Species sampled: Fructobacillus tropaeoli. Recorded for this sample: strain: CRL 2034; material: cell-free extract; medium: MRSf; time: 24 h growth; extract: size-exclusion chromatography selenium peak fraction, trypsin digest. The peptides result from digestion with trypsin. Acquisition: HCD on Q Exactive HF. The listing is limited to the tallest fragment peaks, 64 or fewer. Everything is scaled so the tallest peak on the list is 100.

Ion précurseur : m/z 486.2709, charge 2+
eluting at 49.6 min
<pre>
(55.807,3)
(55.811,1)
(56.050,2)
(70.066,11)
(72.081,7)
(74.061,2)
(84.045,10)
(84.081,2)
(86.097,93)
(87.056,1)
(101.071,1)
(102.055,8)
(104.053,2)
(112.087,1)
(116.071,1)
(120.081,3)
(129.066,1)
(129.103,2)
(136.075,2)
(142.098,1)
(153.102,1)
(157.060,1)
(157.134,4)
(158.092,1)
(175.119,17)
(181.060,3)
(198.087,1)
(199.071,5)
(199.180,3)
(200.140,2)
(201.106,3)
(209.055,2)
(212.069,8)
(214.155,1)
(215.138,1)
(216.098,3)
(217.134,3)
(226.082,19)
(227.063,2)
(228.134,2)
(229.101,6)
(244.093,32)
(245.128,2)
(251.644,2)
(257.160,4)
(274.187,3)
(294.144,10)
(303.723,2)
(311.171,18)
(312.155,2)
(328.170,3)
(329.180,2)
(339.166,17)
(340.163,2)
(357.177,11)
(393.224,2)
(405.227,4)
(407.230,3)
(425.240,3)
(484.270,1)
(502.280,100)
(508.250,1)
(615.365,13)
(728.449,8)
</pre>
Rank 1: ENLLPMVR (0.99)
Modifications: none; Molecular formula: C42H74N12O12S; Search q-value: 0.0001; Organism: Fructobacillus tropaeoli; Neutral mass: 970.527 Da; Order taken from the database: E1-N2
Interpreted peaks:
<pre>
(55.807,3) <unassigned>
(55.811,1) <unassigned>
(56.050,2) <unassigned>
(70.066,11) <immonium P>
(72.081,7) <immonium V>
(74.061,2) <unassigned>
(84.045,10) <immonium E-H2O>
(84.081,2) <unassigned>
(86.097,93) <immonium L/I>
(87.056,1) <immonium N>
(101.071,1) <unassigned>
(102.055,8) <a1>
(104.053,2) <immonium M>
(112.087,1) <immonium R-NH3>
(116.071,1) <unassigned>
(120.081,3) <unassigned>
(129.066,1) <unassigned>
(129.103,2) <unassigned>
(136.075,2) <unassigned>
(142.098,1) <unassigned>
(153.102,1) <unassigned>
(157.060,1) <unassigned>
(157.134,4) <unassigned>
(158.092,1) <y1-NH3>
(175.119,17) <y1>
(181.060,3) <unassigned>
(198.087,1) <unassigned>
(199.071,5) <unassigned>
(199.180,3) <unassigned>
(200.140,2) <int NL-CO>
(201.106,3) <int PM-CO>
(209.055,2) <unassigned>
(212.069,8) <unassigned>
(214.155,1) <unassigned>
(215.138,1) <unassigned>
(216.098,3) <a2>
(217.134,3) <unassigned>
(226.082,19) <b2-H2O>
(227.063,2) <b2-NH3>
(228.134,2) <int NL>
(229.101,6) <int PM>
(244.093,32) <b2>
(245.128,2) <unassigned>
(251.644,2) <y4²⁺>
(257.160,4) <y2-NH3>
(274.187,3) <y2>
(294.144,10) <unassigned>
(303.723,2) <unassigned>
(311.171,18) <unassigned>
(312.155,2) <unassigned>
(328.170,3) <int PMV>
(329.180,2) <a3>
(339.166,17) <b3-H2O>
(340.163,2) <unassigned>
(357.177,11) <b3>
(393.224,2) <unassigned>
(405.227,4) <y3>
(407.230,3) <unassigned>
(425.240,3) <unassigned>
(484.270,1) <y4-H2O>
(502.280,100) <y4>
(508.250,1) <unassigned>
(615.365,13) <y5>
(728.449,8) <y6>
</pre>